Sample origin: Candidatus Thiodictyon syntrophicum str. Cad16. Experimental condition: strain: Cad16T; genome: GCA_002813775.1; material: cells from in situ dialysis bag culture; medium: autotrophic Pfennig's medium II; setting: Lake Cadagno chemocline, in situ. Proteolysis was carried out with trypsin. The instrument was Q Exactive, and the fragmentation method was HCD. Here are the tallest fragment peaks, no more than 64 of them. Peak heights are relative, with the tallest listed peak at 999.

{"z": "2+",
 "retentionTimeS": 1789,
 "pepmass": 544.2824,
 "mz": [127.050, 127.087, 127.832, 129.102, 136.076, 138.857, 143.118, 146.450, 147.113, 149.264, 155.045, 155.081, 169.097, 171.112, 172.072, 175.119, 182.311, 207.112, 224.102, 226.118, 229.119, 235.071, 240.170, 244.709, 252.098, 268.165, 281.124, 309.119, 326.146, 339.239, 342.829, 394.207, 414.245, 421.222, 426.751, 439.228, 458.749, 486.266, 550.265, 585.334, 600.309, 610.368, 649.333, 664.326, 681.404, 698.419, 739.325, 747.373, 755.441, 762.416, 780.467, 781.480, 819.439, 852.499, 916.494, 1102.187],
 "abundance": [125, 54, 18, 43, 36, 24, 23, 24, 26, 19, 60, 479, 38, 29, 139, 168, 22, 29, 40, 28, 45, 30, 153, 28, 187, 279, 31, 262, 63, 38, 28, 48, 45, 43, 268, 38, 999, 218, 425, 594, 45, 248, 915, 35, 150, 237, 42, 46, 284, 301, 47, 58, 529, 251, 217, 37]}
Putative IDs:
1. GNPGIVEM[+15.9949]VR | 0.99
Mods: oxidation on M8 | Formula: C45H78N14O15S | Monoisotopic mass: 1086.5492 Da | Backbone bonds with an ion: 7 of 9 | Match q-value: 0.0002 | From protein: CrtF (crtF, G5CKL6) | Neutral mass: 1086.550 Da
Explained peaks:
175.119 y1
421.222 y3
550.265 y4
649.333 y5
762.416 y6
819.439 y7
916.494 y8
458.749 y8(2+)
172.072 b2
326.146 b4
439.228 b5
486.266 y4-64
585.334 y5-64
698.419 y6-64
755.441 y7-64
852.499 y8-64
426.751 y8-64(2+)
155.045 b2-17
252.098 b3-17
309.119 b4-17
127.087 PG-28 internal
143.118 GI-28 internal
155.081 PG internal
171.112 GI internal
229.119 VE internal
268.165 PGI internal